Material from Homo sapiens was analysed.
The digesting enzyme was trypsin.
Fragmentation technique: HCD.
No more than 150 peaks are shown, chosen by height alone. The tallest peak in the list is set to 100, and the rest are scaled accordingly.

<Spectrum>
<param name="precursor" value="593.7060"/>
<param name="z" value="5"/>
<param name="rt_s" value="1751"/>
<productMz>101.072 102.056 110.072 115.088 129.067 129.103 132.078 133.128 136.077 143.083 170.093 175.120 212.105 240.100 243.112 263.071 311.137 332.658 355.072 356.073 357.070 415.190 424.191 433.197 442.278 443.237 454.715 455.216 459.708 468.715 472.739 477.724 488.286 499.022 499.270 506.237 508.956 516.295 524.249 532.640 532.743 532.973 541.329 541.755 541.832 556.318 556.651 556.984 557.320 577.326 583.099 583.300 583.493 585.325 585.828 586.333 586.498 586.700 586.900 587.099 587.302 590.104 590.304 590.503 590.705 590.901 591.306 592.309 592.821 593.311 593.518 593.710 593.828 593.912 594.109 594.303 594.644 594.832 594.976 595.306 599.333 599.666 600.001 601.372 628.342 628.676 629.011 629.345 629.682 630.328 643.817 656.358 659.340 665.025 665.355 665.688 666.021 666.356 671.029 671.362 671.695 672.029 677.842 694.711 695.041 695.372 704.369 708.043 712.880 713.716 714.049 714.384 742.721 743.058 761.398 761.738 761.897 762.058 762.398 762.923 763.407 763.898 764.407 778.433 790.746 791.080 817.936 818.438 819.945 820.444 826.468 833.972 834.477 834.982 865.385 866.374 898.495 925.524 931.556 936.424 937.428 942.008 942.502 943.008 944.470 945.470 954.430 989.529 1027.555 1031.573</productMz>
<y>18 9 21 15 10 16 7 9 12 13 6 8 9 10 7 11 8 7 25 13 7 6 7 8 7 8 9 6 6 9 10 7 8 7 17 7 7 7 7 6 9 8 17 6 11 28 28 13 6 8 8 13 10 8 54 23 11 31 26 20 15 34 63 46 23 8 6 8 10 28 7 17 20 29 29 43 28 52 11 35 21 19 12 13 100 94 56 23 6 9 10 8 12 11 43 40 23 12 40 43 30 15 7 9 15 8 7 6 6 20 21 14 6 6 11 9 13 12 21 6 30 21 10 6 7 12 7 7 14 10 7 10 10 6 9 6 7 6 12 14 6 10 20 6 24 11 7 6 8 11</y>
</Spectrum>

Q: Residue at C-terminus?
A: R, arginine.

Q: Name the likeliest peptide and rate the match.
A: EKEHASGSGAQSEAAGRTEPTGPKLEALR
Posterior probability: 0.99

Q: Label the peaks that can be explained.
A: y1 +R at 175.120, y4 +EAL at 488.286, y5 +L at 601.372, y8 2+ +GPK at 442.278, y10 2+ +PT at 541.329, y14 2+ at 762.923, y14 3+ at 508.956, y15 3+ +A at 532.640, y16 2+ +A at 833.972, y16 3+ at 556.318, y17 2+ +E at 898.495, y17 3+ at 599.333, y18 2+ +S at 942.008, y18 3+ at 628.342, y19 3+ +Q at 671.029, y20 3+ +A at 694.711, y21 3+ +G at 713.716, y22 3+ +S at 742.721, y24 3+ +SG at 790.746, b4 at 524.249, b10 at 954.430, b10 2+ at 477.724, b11 2+ +Q at 541.755, b4-H2O at 506.237, b6-H2O 2+ at 332.658, b9-H2O at 865.385, b9-NH3 at 866.374, b9-H2O 2+ at 433.197, b10-H2O at 936.424, b10-H2O 2+ at 468.715, b11-H2O 2+ at 532.743, a1 at 102.056, prec-H2O 5+ at 590.104, prec-NH3 5+ at 590.304, prec 5+ at 593.710, imm Q at 101.072, imm H at 110.072, y15 3+ iso1 at 532.973, y10 2+ iso1 at 541.832, y16 3+ iso1 at 556.651, y16 3+ iso2 at 556.984, y16 3+ iso3 at 557.320, prec-NH3 5+ iso1 at 590.503, prec-NH3 5+ iso2 at 590.705, prec-NH3 5+ iso3 at 590.901, prec 5+ iso1 at 593.912, prec 5+ iso2 at 594.109, y17 3+ iso1 at 599.666, y17 3+ iso2 at 600.001, y18 3+ iso1 at 628.676, y18 3+ iso2 at 629.011, y18 3+ iso3 at 629.345, y19 3+ iso1 at 671.362, y19 3+ iso2 at 671.695, y19 3+ iso3 at 672.029, y20 3+ iso1 at 695.041, y20 3+ iso2 at 695.372, y21 3+ iso1 at 714.049, y21 3+ iso2 at 714.384, y22 3+ iso1 at 743.058, y24 3+ iso1 at 791.080, y16 2+ iso1 at 834.477, y16 2+ iso2 at 834.982, b10-H2O iso1 at 937.428, y18 2+ iso1 at 942.502, y18 2+ iso2 at 943.008

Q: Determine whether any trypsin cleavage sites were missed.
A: Yes: after K2, R17 and K24 (3 in all).

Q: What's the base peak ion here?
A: The peak at m/z 628.342 is assigned to y18 3+, which represents the last 18 residues (SEAAGRTEPTGPKLEALR), charge 3+.